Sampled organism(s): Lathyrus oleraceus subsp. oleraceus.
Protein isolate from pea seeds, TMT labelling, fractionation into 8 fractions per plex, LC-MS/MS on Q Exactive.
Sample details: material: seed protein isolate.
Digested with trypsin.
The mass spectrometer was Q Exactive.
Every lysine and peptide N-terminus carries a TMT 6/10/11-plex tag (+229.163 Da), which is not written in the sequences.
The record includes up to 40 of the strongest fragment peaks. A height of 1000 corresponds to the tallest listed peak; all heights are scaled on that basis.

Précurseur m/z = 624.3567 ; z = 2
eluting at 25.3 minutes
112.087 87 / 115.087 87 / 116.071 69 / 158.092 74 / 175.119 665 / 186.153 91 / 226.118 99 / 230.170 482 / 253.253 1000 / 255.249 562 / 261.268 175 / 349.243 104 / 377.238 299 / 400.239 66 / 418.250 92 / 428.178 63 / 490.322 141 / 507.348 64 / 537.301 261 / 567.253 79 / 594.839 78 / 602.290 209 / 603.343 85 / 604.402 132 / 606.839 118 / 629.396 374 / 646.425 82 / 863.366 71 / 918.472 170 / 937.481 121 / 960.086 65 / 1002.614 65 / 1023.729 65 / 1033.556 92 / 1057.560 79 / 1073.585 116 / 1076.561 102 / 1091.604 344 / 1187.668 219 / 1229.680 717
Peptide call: FIRPQSDR - very likely, 90%
Modifications: only the fixed ones
Precursor error: +0.3 ppm
Explained intensity: 38%
Cleavages seen: 4 of 7
Observed mass: 1246.699 Da
Explained peaks: 112.09 is imm(R-NH3) | 158.09 is y1-NH3+ | 175.12 is y1+ | 230.17 is tag ion | 349.24 is a1+ | 377.24 is b1+ | 428.18 is internal-PQSD | 490.32 is b2+ | 537.30 is b7++ | 602.29 is y5+ | 629.40 is b3-NH3+ | 646.43 is b3+ | 1073.59 is b7+